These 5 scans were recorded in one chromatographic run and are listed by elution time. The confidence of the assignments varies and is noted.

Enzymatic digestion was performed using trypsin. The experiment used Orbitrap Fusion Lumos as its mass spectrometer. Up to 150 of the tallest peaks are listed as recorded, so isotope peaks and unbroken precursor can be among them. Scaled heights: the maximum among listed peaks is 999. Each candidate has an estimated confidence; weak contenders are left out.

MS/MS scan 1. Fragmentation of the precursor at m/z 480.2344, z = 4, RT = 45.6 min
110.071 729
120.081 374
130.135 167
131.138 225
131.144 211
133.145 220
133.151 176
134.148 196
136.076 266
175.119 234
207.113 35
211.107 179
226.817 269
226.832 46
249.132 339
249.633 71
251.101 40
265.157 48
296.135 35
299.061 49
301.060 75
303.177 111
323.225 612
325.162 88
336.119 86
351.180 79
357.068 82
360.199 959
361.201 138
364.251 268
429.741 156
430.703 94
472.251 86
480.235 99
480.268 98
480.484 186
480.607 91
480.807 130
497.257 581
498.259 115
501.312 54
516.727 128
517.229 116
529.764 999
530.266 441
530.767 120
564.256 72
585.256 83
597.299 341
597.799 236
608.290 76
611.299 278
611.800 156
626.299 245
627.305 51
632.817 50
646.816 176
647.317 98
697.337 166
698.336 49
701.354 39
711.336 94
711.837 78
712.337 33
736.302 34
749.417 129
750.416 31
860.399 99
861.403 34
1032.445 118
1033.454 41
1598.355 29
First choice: [TMTpro]-LN[Ammonia-loss]FSHGDYAEHGQR (fair, 70%); or anything else (speculative, 30%)
What each peak is:
110.07  Imm-H
120.08  Imm-F
130.14  reporter ion
131.14  reporter ion
131.14  reporter ion
133.15  reporter ion
133.15  reporter ion
134.15  reporter ion
136.08  Imm-Y
175.12  y(1)
249.13  y(4)^2+
249.63  y(4)^2+ isotope
303.18  y(2)
336.12  internal GDY
360.20  y(3)
361.20  y(3) isotope
430.70  y(7)^2+
472.25  b(6)^2+
480.24  precursor^4+
480.48  precursor^4+ isotope
497.26  y(4)
498.26  y(4) isotope
516.73  y(9)^2+
517.23  y(9)^2+ isotope
529.76  b(7)^2+
530.27  b(7)^2+ isotope
530.77  b(7)^2+ 2nd isotope
585.26  y(10)^2+
608.29  y(5)-18
611.30  b(8)^2+
611.80  b(8)^2+ isotope
626.30  y(5)
627.31  y(5) isotope
646.82  b(9)^2+
647.32  b(9)^2+ isotope
697.34  y(6)
698.34  y(6) isotope
711.34  b(10)^2+
711.84  b(10)^2+ isotope
712.34  b(10)^2+ 2nd isotope
749.42  b(4)
750.42  b(4) isotope
860.40  y(7)
861.40  y(7) isotope
1032.45  y(9)
1033.45  y(9) isotope

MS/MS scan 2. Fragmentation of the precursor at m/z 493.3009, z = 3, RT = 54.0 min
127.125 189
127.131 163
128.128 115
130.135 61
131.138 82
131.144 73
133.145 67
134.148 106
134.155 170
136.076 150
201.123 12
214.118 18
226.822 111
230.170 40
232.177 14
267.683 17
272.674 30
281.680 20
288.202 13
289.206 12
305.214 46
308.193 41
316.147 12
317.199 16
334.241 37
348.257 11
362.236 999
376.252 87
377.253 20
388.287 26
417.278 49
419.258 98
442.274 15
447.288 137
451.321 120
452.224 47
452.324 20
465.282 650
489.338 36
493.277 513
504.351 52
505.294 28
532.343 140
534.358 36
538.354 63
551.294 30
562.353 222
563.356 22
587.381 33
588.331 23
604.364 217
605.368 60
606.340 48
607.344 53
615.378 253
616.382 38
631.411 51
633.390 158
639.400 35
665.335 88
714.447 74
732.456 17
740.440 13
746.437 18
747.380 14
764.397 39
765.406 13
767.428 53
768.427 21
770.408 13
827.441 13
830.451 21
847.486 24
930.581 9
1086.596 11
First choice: [TMTpro]-GGITVDPT[Dehydrated]K[TMTpro] (good, 90%)
Chemical formula: C54[13C]14H114N12[15N]4O19; Intensity explained: 50%; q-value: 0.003
What each peak is:
127.13  reporter ion
127.13  reporter ion
128.13  reporter ion
130.14  reporter ion
131.14  reporter ion
131.14  reporter ion
133.15  reporter ion
134.15  reporter ion
134.16  reporter ion
201.12  internal TV
267.68  y(2)^2+
305.21  tag ion
334.24  a(1)
362.24  b(1)
419.26  b(2)
451.32  y(1)
452.32  y(1) isotope
504.35  a(3)
532.34  b(3)
534.36  y(2)
615.38  b(4)-18
616.38  b(4)-18 isotope
631.41  y(3)
633.39  b(4)
714.45  b(5)-18
732.46  b(5)
746.44  y(4)
847.49  b(6)

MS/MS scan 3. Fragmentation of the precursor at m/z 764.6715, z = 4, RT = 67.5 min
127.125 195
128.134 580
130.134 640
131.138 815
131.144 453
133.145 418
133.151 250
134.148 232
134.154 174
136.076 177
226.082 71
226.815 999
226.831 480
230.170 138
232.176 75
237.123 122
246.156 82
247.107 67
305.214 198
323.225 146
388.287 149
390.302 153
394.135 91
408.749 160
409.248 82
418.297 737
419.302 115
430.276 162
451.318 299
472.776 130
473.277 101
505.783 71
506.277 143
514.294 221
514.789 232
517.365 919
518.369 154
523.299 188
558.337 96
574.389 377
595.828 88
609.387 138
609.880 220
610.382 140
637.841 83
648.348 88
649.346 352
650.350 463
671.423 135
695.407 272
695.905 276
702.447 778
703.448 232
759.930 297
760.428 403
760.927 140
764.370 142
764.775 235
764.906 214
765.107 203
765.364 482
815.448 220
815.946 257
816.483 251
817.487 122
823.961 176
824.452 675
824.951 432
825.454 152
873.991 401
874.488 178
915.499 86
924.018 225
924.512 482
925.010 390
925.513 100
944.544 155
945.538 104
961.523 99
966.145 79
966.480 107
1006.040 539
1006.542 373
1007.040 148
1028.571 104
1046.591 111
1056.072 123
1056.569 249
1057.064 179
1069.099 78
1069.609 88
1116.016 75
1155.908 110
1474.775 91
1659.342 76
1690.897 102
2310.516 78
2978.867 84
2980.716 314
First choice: [TMTpro]-LVGQNQTYTVQ[Deamidated]EGDK[TMTpro]NLQAIAR (tentative, 50%); or [TMTpro]-LVGQNQTYTVQEGDK[TMTpro]N[Deamidated]LQAIAR (tentative, 45%)
The fragments leave the site open.
What each peak is for the leading candidate:
127.13  reporter ion
128.13  reporter ion
130.13  reporter ion
131.14  reporter ion
131.14  reporter ion
133.15  reporter ion
133.15  reporter ion
134.15  reporter ion
134.15  reporter ion
136.08  Imm-Y
246.16  y(2)
305.21  tag ion
390.30  a(1)
418.30  b(1)
419.30  b(1) isotope
430.28  y(4)
517.37  b(2)
518.37  b(2) isotope
558.34  y(5)
574.39  b(3)
609.39  y(8)^2+
671.42  y(6)
695.41  y(10)^2+
695.91  y(10)^2+ isotope
702.45  b(4)
703.45  b(4) isotope
759.93  y(11)^2+
760.43  y(11)^2+ isotope
760.93  y(11)^2+ 2nd isotope
815.45  y(12)-18^2+
815.95  y(12)-17^2+
816.48  b(5)
817.49  b(5) isotope
824.45  y(12)^2+
824.95  y(12)^2+ isotope
825.45  y(12)^2+ 2nd isotope
873.99  y(13)^2+
874.49  y(13)^2+ isotope
915.50  y(14)-18^2+
924.51  y(14)^2+
925.01  y(14)^2+ isotope
925.51  y(14)^2+ 2nd isotope
944.54  b(6)
1006.04  y(15)^2+
1006.54  y(15)^2+ isotope
1007.04  y(15)^2+ 2nd isotope
1028.57  b(7)-17
1056.57  y(16)^2+
1057.06  y(16)^2+ isotope

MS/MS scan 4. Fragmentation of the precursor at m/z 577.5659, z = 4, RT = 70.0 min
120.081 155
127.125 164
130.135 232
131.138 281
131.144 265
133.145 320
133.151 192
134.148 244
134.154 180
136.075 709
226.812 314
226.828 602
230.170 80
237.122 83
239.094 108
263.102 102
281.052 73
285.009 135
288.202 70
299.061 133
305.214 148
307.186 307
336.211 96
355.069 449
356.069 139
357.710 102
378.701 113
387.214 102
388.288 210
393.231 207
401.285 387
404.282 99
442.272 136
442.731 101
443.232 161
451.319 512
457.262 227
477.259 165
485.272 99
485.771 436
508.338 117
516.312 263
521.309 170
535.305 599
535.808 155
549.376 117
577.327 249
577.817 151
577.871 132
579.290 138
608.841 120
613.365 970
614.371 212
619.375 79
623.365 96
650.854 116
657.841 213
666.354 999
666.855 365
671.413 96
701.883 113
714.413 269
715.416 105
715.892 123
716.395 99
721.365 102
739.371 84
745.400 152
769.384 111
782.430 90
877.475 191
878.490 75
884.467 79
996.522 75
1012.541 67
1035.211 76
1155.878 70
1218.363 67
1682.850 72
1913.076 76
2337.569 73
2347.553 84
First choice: K[TMTpro]THNQGVFDVYTPDILR (good, 85%); or [TMTpro]-KTHNQGVFDVYTPDILR (speculative, 10%)
The fragments leave the site open.
Chemical formula: C98[13C]7H164N26[15N]2O30; Intensity explained: 60%; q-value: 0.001
What each peak is for the leading candidate:
120.08  Imm-F
127.13  reporter ion
130.14  reporter ion
131.14  reporter ion
131.14  reporter ion
133.15  reporter ion
133.15  reporter ion
134.15  reporter ion
134.15  reporter ion
136.08  Imm-Y
263.10  internal FD
288.20  y(2)
305.21  tag ion
307.19  y(5)^2+
336.21  b(3)^2+
357.71  y(6)^2+
393.23  b(4)^2+
401.29  y(3)
457.26  b(5)^2+
477.26  b(6)-17^2+
485.77  b(6)^2+
516.31  y(4)
535.31  b(7)^2+
535.81  b(7)^2+ isotope
608.84  b(8)^2+
613.37  y(5)
614.37  y(5) isotope
657.84  b(9)-17^2+
666.35  b(9)^2+
666.86  b(9)^2+ isotope
671.41  b(3)
714.41  y(6)
715.42  y(6) isotope
715.89  b(10)^2+
716.40  b(10)^2+ isotope
877.48  y(7)

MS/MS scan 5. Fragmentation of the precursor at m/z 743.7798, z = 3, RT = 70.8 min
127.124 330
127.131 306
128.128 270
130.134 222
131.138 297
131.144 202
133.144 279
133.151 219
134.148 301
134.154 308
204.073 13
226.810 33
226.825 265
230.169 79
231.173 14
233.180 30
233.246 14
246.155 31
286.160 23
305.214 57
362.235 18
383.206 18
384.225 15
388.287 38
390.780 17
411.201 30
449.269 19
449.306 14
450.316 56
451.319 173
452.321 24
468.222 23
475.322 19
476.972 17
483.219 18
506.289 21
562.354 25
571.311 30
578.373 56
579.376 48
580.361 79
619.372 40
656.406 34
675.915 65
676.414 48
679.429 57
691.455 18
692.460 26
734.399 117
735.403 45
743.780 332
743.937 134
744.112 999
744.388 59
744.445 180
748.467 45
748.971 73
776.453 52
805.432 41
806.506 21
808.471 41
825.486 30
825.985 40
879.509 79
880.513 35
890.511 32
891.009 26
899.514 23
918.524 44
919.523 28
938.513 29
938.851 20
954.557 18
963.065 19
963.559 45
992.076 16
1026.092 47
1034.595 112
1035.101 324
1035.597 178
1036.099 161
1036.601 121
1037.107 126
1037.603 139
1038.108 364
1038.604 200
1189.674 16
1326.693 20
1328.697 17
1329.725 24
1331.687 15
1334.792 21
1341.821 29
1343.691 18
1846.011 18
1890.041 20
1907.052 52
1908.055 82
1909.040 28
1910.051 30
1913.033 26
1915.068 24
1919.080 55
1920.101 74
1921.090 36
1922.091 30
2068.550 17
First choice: [TMTpro]-GSGIDALK[TMTpro]AEVQ[Deamidated]K[TMTpro] (firm, 99%)
Chemical formula: C80[13C]21H172N18[15N]6O30; Intensity explained: 46%; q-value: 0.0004
What each peak is:
127.12  reporter ion
127.13  reporter ion
128.13  reporter ion
130.13  reporter ion
131.14  reporter ion
131.14  reporter ion
133.14  reporter ion
133.15  reporter ion
134.15  reporter ion
134.15  reporter ion
305.21  tag ion
362.24  b(1)
449.27  b(2)
451.32  y(1)
452.32  y(1) isotope
506.29  b(3)
562.35  y(2)-18
580.36  y(2)
619.37  b(4)
656.41  y(6)^2+
675.92  b(8)^2+
676.41  b(8)^2+ isotope
679.43  y(3)
734.40  b(5)
735.40  b(5) isotope
743.78  precursor^3+
748.47  y(8)^2+
748.97  y(8)^2+ isotope
805.43  b(6)
808.47  y(4)
825.49  b(11)^2+
825.99  b(11)^2+ isotope
879.51  y(5)
880.51  y(5) isotope
918.52  b(7)
919.52  b(7) isotope